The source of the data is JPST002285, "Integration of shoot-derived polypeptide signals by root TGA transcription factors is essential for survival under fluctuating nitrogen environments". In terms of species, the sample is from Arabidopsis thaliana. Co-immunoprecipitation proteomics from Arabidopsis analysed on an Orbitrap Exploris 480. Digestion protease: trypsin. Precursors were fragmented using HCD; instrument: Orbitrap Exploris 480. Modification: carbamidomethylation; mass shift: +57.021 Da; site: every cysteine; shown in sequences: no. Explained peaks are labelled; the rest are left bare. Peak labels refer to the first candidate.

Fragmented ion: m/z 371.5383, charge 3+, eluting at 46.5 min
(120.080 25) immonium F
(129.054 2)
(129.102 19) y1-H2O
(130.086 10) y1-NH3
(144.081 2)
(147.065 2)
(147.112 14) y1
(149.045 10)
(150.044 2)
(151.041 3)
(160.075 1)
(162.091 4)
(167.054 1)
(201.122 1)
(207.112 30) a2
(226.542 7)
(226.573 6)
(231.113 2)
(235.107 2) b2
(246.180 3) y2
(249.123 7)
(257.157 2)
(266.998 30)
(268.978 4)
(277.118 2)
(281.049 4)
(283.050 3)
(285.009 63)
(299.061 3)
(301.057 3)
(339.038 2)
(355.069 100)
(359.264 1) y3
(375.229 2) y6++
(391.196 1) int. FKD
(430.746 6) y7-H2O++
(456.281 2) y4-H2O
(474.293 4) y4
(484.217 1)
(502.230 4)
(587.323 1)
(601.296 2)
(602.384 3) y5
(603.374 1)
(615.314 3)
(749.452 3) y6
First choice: SFEFKDIVK, 99%
Modifications: none | Elemental formula: C53H81N11O15 | Share of listed intensity explained: 31% | Backbone bonds with an ion: 7 of 8 | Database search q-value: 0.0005 | Measured neutral mass: 1111.593 Da | Order not shown by the fragments: S1-F2